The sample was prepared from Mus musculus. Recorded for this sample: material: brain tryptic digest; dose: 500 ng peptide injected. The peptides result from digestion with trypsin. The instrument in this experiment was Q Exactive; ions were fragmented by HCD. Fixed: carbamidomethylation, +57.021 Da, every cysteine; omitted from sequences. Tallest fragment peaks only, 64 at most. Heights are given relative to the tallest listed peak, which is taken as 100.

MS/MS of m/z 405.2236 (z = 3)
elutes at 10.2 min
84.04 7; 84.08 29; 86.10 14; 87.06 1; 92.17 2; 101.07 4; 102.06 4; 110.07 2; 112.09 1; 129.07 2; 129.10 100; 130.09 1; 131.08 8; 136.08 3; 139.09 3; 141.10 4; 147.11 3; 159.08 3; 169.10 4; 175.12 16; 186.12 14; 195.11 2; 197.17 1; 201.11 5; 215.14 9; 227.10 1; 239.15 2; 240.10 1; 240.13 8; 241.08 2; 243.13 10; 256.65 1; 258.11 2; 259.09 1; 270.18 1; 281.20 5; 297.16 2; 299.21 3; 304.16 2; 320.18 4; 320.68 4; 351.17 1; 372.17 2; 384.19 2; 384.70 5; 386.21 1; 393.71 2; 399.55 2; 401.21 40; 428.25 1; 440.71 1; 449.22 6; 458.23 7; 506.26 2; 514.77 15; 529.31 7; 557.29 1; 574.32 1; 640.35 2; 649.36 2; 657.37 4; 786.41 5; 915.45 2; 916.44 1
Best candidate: GKLEEQKPER (0.99)
Formula: C51H88N16O18
Share of listed intensity explained: 63%
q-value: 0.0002
From protein: Translationally-controlled tumor protein (Tpt1, P63028)
Location: 101-110
Measured neutral mass: 1212.649 Da
Residues whose order the peaks leave open: none
Ion assignments:
84.04: imm E-H2O
84.08: imm K-NH3
86.10: imm L/I
101.07: imm Q
102.06: imm E
112.09: imm R-NH3
141.10: b3-H2O²⁺
169.10: b2-NH3
175.12: y1
186.12: b2
201.11: y3²⁺
215.14: int. LE-CO
227.10: int. PE
240.10: int. EQ-H2O
241.08: int. EE-H2O
243.13: int. LE
256.65: y4-NH3²⁺
258.11: int. EQ
259.09: int. EE
281.20: b3-H2O
299.21: b3
304.16: y2
320.18: y5-H2O²⁺
320.68: y5-NH3²⁺
372.17: int. LEE
384.19: y3-NH3
384.70: y6-H2O²⁺
386.21: y9³⁺
393.71: y6²⁺
399.55: p-NH3³⁺
401.21: y3
428.25: b4
449.22: y7-H2O²⁺
458.23: y7²⁺
506.26: y8-NH3²⁺
514.77: y8²⁺
529.31: y4
557.29: b5
640.35: y5-NH3
657.37: y5
786.41: y6
915.45: y7